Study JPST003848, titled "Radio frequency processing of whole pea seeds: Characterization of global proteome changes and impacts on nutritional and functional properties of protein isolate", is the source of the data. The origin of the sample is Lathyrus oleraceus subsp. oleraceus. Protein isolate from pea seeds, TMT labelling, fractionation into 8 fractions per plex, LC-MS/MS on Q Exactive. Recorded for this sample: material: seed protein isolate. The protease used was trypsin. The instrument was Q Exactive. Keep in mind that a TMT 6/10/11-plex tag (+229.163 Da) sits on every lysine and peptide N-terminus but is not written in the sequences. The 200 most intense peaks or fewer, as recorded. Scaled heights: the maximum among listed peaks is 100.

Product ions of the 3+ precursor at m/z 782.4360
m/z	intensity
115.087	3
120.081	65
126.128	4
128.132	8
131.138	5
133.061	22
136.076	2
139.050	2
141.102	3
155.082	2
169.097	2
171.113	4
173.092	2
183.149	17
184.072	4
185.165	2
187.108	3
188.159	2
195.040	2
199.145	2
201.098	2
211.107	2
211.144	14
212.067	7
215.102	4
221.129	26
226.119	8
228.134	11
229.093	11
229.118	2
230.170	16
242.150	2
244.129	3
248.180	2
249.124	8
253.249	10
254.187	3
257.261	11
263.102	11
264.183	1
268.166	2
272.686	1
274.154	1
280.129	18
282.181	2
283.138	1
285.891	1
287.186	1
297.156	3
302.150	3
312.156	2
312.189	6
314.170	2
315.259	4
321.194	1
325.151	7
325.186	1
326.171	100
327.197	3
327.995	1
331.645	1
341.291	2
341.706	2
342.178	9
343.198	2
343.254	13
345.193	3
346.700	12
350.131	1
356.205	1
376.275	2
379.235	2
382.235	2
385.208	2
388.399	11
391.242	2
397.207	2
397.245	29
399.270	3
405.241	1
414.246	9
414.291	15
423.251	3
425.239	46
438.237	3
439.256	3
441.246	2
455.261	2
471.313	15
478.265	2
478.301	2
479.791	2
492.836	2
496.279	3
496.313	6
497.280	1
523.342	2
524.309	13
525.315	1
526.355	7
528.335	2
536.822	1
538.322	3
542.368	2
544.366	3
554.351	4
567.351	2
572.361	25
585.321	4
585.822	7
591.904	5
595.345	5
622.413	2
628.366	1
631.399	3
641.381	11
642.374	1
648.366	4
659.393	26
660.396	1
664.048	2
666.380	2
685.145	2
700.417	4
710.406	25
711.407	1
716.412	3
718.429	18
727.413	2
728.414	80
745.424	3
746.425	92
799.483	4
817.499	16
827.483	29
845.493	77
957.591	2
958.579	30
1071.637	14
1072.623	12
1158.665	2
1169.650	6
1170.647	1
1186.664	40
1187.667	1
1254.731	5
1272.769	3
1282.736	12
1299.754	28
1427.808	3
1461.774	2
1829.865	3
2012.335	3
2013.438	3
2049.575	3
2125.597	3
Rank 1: LAGTSSVINNLPLDVVAATFN
Estimated confidence: confident, 99%
Modified residues: only the fixed ones
Elemental formula: C102[13C]4H174N25[15N]O33
Precursor error: +0.9 ppm
Intensity explained: 74%
Bonds covered: 13 of 20
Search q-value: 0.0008
Observed mass: 2344.286 Da
Peptide ends: one end was not made by the enzyme
Labelled peaks: 120.08 (immonium F), 126.13 (tag reporter), 128.13 (tag reporter), 131.14 (tag reporter), 133.06 (y(1)), 155.08 (int(AT-H2O)), 169.10 (int(SV-H2O)), 171.11 (int(VA)), 173.09 (int(AT)), 183.15 (int(LP-CO)), 187.11 (int(SV)), 199.15 (int(VV)), 201.10 (int(NN-CO)), 211.14 (int(LP)), 215.10 (int(DV)), 221.13 (int(TF-CO)), 226.12 (int(AAT-H2O)), 228.13 (int(IN)), 229.09 (int(NN)), 229.12 (int(LD)), 230.17 (cleaved tag), 242.15 (int(VAA)), 244.13 (int(AAT)), 249.12 (int(TF)), 263.10 (y(2)-NH3), 280.13 (y(2)), 314.17 (int(DVV)), 315.26 (a(1)), 325.19 (int(NLP)), 326.17 (int(PLD)), 342.18 (int(INN)), 343.20 (int(VAAT)), 343.25 (b(1)), 385.21 (int(DVVA)), 414.29 (b(2)), 425.24 (int(PLDV)), 439.26 (int(LPLD)), 441.25 (int(VINN)), 455.26 (int(INNL)), 471.31 (b(3)), 524.31 (int(PLDVV)), 525.32 (int(PLDVV) isotope), 544.37 (a(4)), 554.35 (b(4)-H2O), 572.36 (b(4)), 595.35 (int(PLDVVA)), 631.40 (a(5)), 641.38 (b(5)-H2O), 659.39 (b(5)), 660.40 (b(5) isotope), 718.43 (a(6)), 728.41 (b(6)-H2O), 746.43 (b(6)), 817.50 (a(7)), 827.48 (b(7)-H2O), 845.49 (b(7)), 958.58 (b(8)), 1072.62 (b(9)), 1158.67 (a(10)), 1186.66 (b(10)), 1187.67 (b(10) isotope), 1299.75 (b(11))